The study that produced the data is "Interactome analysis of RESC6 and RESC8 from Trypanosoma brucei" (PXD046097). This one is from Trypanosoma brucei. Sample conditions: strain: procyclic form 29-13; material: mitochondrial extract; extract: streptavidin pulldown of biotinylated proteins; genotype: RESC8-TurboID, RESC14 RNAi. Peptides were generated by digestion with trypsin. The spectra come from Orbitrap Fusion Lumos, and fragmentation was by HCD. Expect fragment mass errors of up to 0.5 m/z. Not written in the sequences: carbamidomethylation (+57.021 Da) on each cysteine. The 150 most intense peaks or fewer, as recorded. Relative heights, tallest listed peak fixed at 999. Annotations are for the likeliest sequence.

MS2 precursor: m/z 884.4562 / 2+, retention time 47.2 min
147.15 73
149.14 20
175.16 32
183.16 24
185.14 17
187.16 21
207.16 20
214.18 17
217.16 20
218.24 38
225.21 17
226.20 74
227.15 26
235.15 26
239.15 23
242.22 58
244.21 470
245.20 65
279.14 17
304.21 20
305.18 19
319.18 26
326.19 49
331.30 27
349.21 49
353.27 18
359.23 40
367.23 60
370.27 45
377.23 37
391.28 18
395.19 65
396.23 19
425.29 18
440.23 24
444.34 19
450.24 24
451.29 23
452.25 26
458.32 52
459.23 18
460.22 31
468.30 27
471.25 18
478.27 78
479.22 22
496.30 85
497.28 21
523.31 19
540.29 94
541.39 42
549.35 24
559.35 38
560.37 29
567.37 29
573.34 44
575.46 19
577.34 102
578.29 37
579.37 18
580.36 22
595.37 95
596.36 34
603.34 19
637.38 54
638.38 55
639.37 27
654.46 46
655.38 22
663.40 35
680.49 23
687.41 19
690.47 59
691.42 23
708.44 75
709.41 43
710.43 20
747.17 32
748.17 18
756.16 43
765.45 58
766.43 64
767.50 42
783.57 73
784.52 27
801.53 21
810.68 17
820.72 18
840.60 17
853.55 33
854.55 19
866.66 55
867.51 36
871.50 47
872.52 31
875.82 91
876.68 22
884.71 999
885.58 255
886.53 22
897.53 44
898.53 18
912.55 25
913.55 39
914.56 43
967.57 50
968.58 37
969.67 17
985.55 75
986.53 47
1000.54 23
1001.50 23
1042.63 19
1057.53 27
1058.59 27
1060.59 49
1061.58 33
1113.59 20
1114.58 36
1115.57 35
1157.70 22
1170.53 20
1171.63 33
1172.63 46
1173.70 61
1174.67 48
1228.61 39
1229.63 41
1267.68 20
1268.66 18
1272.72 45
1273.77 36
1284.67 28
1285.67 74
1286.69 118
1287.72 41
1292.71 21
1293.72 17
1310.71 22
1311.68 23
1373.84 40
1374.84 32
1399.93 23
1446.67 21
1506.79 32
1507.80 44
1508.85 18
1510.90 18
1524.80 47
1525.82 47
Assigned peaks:
- y1, 147.15
- b2, 187.16
- y2-H2O, 226.20
- y2, 244.21
- y3, 359.23
- a4, 367.23
- b4-H2O, 377.23
- b4, 395.19
- b4 iso1, 396.23
- y4, 458.32
- y4 iso1, 459.23
- a5, 468.30
- b5-H2O, 478.27
- b5-H2O iso1, 479.22
- b5, 496.30
- b5 iso1, 497.28
- a6, 567.37
- y5, 573.34
- b6-H2O, 577.34
- b6-H2O iso1, 578.29
- b6, 595.37
- b6 iso1, 596.36
- a7, 680.49
- b7-H2O, 690.47
- b7, 708.44
- b7 iso1, 709.41
- y13++, 756.16
- y7-H2O, 765.45
- y7-NH3, 766.43
- y7, 783.57
- y7 iso1, 784.52
- b8-H2O, 853.55
- b8-H2O iso1, 854.55
- b8, 871.50
- b8 iso1, 872.52
- y8, 897.53
- y8 iso1, 898.53
- b9-H2O, 967.57
- b9, 985.55
- b9 iso1, 986.53
- y9-H2O, 1042.63
- y9, 1060.59
- y9 iso1, 1061.58
- y10, 1173.70
- y10 iso1, 1174.67
- y11, 1272.72
- y11 iso1, 1273.77
- b12-H2O, 1292.71
- b12, 1310.71
- b12 iso1, 1311.68
- y12, 1373.84
- y12 iso1, 1374.84
- b14-H2O, 1506.79
- b14-NH3, 1507.80
- b14-NH3 iso1, 1508.85
- y13, 1510.90
- b14, 1524.80
- b14 iso1, 1525.82
Best hit: EGAHTVLYNPIDVDPK
ID confidence: confident
Formula: C79H122N20O26 | Share of listed intensity explained: 42% | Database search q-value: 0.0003 | Protein match: Uncharacterized protein (Tb09.160.3260, Q38F77) | Protein positions: 206-221 | Observed mass: 1766.898 Da | Residues the ladder does not order: E1-G2, P10-I11